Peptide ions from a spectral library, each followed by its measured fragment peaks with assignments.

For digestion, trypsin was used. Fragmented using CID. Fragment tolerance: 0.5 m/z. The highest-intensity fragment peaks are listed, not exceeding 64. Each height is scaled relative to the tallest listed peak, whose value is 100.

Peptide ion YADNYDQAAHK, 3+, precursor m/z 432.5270
> 136.15;7%
> 147.16;2%
> 203.15;1%
> 207.11;15% <a(2)>
> 208.11;1%
> 235.11;9% <b(2)>
> 244.25;2%
> 259.87;3%
> 262.24;1%
> 268.94;4%
> 277.55;3% <y(5)^2>
> 284.10;1%
> 320.96;1%
> 337.25;2%
> 342.29;1%
> 343.32;2%
> 344.07;5%
> 350.10;1%
> 359.49;1%
> 361.86;1%
> 371.60;2%
> 379.39;1%
> 383.84;1%
> 388.13;2%
> 397.34;4%
> 398.29;2%
> 404.19;1%
> 409.53;1%
> 410.36;1%
> 411.75;2%
> 414.16;14%
> 415.21;9%
> 416.10;3%
> 417.38;7%
> 421.04;3%
> 421.64;2%
> 423.05;16%
> 424.07;6%
> 425.81;2%
> 426.80;12%
> 465.26;2%
> 471.23;1%
> 473.77;4% <y(8)^2>
> 522.59;9% <y(9)-18^2 or y(9)-17^2>
> 531.38;100% <y(9)^2>
> 532.48;1%
> 554.25;2%
> 558.01;2%
> 566.90;43% <y(10)^2>
> 567.94;2%
> 575.12;2%
> 619.44;2%
> 631.62;1%
> 632.31;2%
> 633.48;1%
> 660.42;1%
> 669.28;2%
> 742.16;2% <b(6)>
Confidence: confident, 99%

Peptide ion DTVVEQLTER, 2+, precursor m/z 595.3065
> 201.16;5%
> 229.14;8%
> 298.06;15% <b(3)-18>
> 304.21;26% <y(2)>
> 316.08;11% <b(3)>
> 405.33;34% <y(3)>
> 415.10;23% <b(4)>
> 443.35;6%
> 458.18;5%
> 487.47;11% <y(8)^2>
> 518.38;10% <y(4)>
> 519.48;5%
> 526.07;5% <b(5)-18>
> 544.21;20% <b(5)>
> 552.16;5%
> 566.28;6%
> 569.19;11%
> 570.22;9%
> 571.29;5%
> 572.31;6%
> 573.88;12%
> 575.34;8%
> 576.62;12%
> 577.43;14%
> 579.72;6%
> 581.83;9%
> 582.69;7%
> 585.56;64%
> 586.29;84% <precursor-18^2>
> 587.03;22%
> 588.52;41%
> 589.44;13%
> 616.28;7%
> 617.55;5%
> 618.40;8%
> 619.54;5%
> 626.00;6%
> 646.44;25% <y(5)>
> 680.10;66%
> 711.96;9%
> 717.81;100%
> 730.54;5%
> 731.44;5%
> 732.50;6%
> 754.74;9%
> 760.77;9%
> 767.30;11% <b(7)-18>
> 775.35;69% <y(6)>
> 776.33;12% <y(6) isotope>
> 785.23;23% <b(7)>
> 786.21;6% <b(7) isotope>
> 797.50;6%
> 799.39;6%
> 826.11;5%
> 868.41;7% <b(8)-18>
> 874.44;61% <y(7)>
> 875.48;7% <y(7) isotope>
> 886.35;24% <b(8)>
> 973.49;14% <y(8)>
> 974.41;9% <y(8) isotope>
> 975.50;13%
> 997.45;5% <b(9)-18>
> 1015.40;11% <b(9)>
> 1041.49;6%
Confidence: confident, 99%

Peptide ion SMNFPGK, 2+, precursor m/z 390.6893
> 129.10;3% <y(1)-18>
> 130.14;2%
> 143.07;14%
> 147.12;4% <y(1)>
> 175.13;2%
> 191.08;18% <a(2)>
> 204.14;5% <y(2)>
> 219.03;17% <b(2)>
> 227.23;1%
> 244.20;1%
> 245.14;1%
> 249.16;4%
> 260.19;2%
> 262.16;3%
> 265.29;2%
> 276.22;1%
> 277.18;3%
> 294.12;6%
> 301.09;13% <y(3)>
> 333.07;3% <b(3)>
> 345.26;3%
> 346.31;1%
> 347.23;3% <y(6)^2>
> 355.21;3%
> 362.33;1%
> 363.92;2%
> 366.92;2%
> 367.96;4%
> 368.87;2%
> 372.32;7%
> 373.24;13%
> 374.48;2%
> 375.50;2%
> 379.09;2%
> 381.02;7%
> 381.92;17% <precursor-18^2>
> 383.73;1%
> 448.32;10% <y(4)>
> 452.26;2%
> 480.24;6% <b(4)>
> 483.99;4%
> 486.37;8%
> 487.36;3%
> 502.33;8%
> 503.33;3%
> 509.33;4%
> 518.37;4%
> 519.45;2%
> 531.36;1%
> 532.39;2%
> 533.41;2%
> 534.41;2%
> 545.39;4%
> 562.35;100% <y(5)>
> 577.28;1%
> 594.35;1%
> 600.44;1%
> 611.40;2%
> 616.48;2%
> 622.45;1%
> 632.39;2%
> 665.39;2%
> 693.42;2% <y(6)>
> 704.32;2%
Confidence: confident, 99%

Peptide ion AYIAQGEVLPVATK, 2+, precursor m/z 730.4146
> 248.16;4% <y(2)>
> 319.18;13% <y(3)>
> 348.07;4% <b(3)>
> 363.14;5%
> 407.29;4%
> 419.04;6% <b(4)>
> 476.48;5%
> 487.35;7%
> 488.35;4%
> 497.33;3%
> 504.38;4%
> 515.30;100% <y(5)>
> 516.32;7% <y(5) isotope>
> 547.16;15% <b(5)>
> 604.19;6% <b(6)>
> 613.42;15% <y(12)^2>
> 615.47;3%
> 628.39;44% <y(6)>
> 668.42;3%
> 671.29;3%
> 694.57;3%
> 697.80;4%
> 698.50;4%
> 703.65;6%
> 712.50;13%
> 713.51;8%
> 715.33;3% <b(7)-18>
> 716.48;4%
> 718.63;9%
> 719.27;7%
> 720.92;16%
> 721.60;61% <precursor-18^2>
> 724.03;14%
> 814.66;3%
> 817.34;3%
> 831.58;3%
> 832.28;38% <b(8)>
> 833.22;6% <b(8) isotope>
> 856.48;6% <y(8)>
> 860.08;10%
> 905.45;11%
> 906.52;3%
> 913.43;22% <y(9)>
> 914.77;5%
> 928.47;4% <b(9)-17>
> 944.71;3%
> 945.36;88% <b(9)>
> 946.28;11% <b(9) isotope>
> 981.51;5%
> 982.12;6%
> 984.29;3%
> 987.43;6%
> 1004.46;7%
> 1041.46;11% <y(10)>
> 1042.60;4%
> 1054.29;5%
> 1112.44;17% <y(11)>
> 1113.72;4%
> 1141.39;29% <b(11)>
> 1142.44;4% <b(11) isotope>
> 1212.42;14% <b(12)>
> 1213.63;3%
> 1217.31;5%
> 1313.51;14% <b(13)>
Confidence: confident, 99%

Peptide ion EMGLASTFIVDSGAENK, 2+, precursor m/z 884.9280
> 322.32;6%
> 473.26;8%
> 484.31;9%
> 518.26;9% <y(5)>
> 595.37;9%
> 605.26;22% <y(6)>
> 622.33;8%
> 670.30;8%
> 690.24;6% <b(7)>
> 713.17;20%
> 713.95;4%
> 719.69;11%
> 720.49;37% <y(7)>
> 745.99;4%
> 754.74;16% <y(15)^2>
> 765.46;9%
> 770.63;8%
> 771.56;5%
> 790.55;5%
> 801.16;16% <y(8)-18>
> 802.31;5%
> 807.45;30%
> 808.38;15%
> 819.33;36% <y(8)>
> 836.65;11%
> 837.44;10%
> 857.76;6%
> 866.91;25%
> 867.59;5%
> 875.76;100% <precursor-18^2>
> 876.73;15%
> 914.52;4%
> 932.29;48% <y(9)>
> 960.45;44%
> 961.42;27%
> 962.55;7%
> 1003.24;9%
> 1031.27;18% <b(10)-18>
> 1049.18;16% <b(10)>
> 1079.39;20% <y(10)>
> 1080.50;5% <y(10) isotope>
> 1089.55;12%
> 1097.46;28%
> 1098.50;24%
> 1099.51;5%
> 1146.53;29% <b(11)-18>
> 1147.55;9% <b(11)-18 isotope>
> 1164.58;9% <b(11)>
> 1173.39;10%
> 1180.67;9% <y(11)>
> 1210.43;9%
> 1211.61;6%
> 1212.45;5%
> 1233.19;6%
> 1245.67;7%
> 1267.43;29% <y(12)>
> 1294.55;9%
> 1295.67;12%
> 1338.48;21% <y(13)>
> 1446.52;5%
> 1508.01;12%
> 1508.63;8%
> 1620.72;5%
> 1622.67;7%
Confidence: confident, 99%